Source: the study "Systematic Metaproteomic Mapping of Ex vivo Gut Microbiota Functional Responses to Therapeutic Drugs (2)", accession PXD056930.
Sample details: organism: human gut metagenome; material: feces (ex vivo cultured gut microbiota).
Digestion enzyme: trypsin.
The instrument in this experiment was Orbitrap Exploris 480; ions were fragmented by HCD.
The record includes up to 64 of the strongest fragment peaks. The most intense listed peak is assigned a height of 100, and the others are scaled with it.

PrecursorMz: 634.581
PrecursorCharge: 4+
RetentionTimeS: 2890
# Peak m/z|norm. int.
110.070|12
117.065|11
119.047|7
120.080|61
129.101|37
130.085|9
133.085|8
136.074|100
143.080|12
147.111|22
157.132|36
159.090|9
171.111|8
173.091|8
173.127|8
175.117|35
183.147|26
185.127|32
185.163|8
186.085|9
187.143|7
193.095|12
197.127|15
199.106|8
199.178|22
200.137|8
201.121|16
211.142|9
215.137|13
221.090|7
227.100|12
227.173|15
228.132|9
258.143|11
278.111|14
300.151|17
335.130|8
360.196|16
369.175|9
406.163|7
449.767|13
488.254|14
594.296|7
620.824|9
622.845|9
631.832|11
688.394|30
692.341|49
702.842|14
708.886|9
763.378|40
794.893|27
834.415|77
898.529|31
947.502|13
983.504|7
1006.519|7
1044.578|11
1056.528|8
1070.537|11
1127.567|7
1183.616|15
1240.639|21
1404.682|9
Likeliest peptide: LADIGRVEESLGYNAIAAGFQGQR
Conf.: 99%
Other possibilities: none found
PTMs: none | Calculated monoisotopic mass: 2534.2877 Da | Intensity explained: 60% | Precursor neutral mass: 2534.295 Da | Order taken from the database: L1-A2, I4-E9, Y13-A15, G19-F20, G22-Q23
Assignments: y1 = 175.117, y3 = 360.196, y4 = 488.254, y6 = 692.341, y7 = 763.378, y8 = 834.415, y9 = 947.502, b2 = 185.127, b3 = 300.151, b9 = 983.504, b10 = 1070.537, b11 = 1183.616, b12 = 1240.639, b12(2+) = 620.824, b15(2+) = 794.893, a2 = 157.132, internal AA = 143.080, internal IG = 171.111, internal SL-28 = 173.127, internal NA = 186.085, internal GY-28 = 193.095, internal SL = 201.121, internal GY = 221.090, internal SLG = 258.143, internal YN = 278.111, internal GYN = 335.130, imm. F = 120.080, imm. Y = 136.074